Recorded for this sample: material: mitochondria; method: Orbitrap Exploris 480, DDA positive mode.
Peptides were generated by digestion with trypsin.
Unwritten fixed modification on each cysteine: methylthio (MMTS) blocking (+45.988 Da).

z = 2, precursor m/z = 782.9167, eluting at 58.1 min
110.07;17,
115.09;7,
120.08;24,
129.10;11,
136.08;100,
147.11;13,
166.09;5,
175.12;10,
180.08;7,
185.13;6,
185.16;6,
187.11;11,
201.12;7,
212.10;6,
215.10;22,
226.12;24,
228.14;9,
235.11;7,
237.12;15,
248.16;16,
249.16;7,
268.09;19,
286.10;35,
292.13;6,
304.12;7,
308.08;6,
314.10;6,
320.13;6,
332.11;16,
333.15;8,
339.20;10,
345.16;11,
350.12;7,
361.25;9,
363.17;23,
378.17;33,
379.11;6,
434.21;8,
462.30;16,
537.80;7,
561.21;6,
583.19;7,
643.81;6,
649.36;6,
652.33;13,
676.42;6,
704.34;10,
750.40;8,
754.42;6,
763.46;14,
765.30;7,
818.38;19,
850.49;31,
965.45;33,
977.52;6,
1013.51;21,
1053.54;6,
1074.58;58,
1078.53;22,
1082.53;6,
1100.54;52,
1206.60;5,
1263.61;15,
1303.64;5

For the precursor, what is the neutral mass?
In daltons, 1563.819, from (m/z − 1.00728) × 2.

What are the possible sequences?
DVYIPNLTSSISQK
Probability correct: 0.99

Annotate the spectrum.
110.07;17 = none,
115.09;7 = none,
120.08;24 = none,
129.10;11 = y1-H2O,
136.08;100 = imm. Y,
147.11;13 = y1,
166.09;5 = none,
175.12;10 = none,
180.08;7 = none,
185.13;6 = none,
185.16;6 = none,
187.11;11 = a2,
201.12;7 = none,
212.10;6 = none,
215.10;22 = b2,
226.12;24 = none,
228.14;9 = none,
235.11;7 = none,
237.12;15 = none,
248.16;16 = none,
249.16;7 = none,
268.09;19 = none,
286.10;35 = none,
292.13;6 = none,
304.12;7 = none,
308.08;6 = none,
314.10;6 = none,
320.13;6 = none,
332.11;16 = none,
333.15;8 = none,
339.20;10 = none,
345.16;11 = none,
350.12;7 = none,
361.25;9 = none,
363.17;23 = none,
378.17;33 = b3,
379.11;6 = none,
434.21;8 = none,
462.30;16 = none,
537.80;7 = y10^2,
561.21;6 = none,
583.19;7 = none,
643.81;6 = none,
649.36;6 = y6,
652.33;13 = none,
676.42;6 = none,
704.34;10 = none,
750.40;8 = y7,
754.42;6 = none,
763.46;14 = none,
765.30;7 = none,
818.38;19 = none,
850.49;31 = none,
965.45;33 = none,
977.52;6 = none,
1013.51;21 = none,
1053.54;6 = none,
1074.58;58 = y10,
1078.53;22 = none,
1082.53;6 = none,
1100.54;52 = none,
1206.60;5 = none,
1263.61;15 = none,
1303.64;5 = none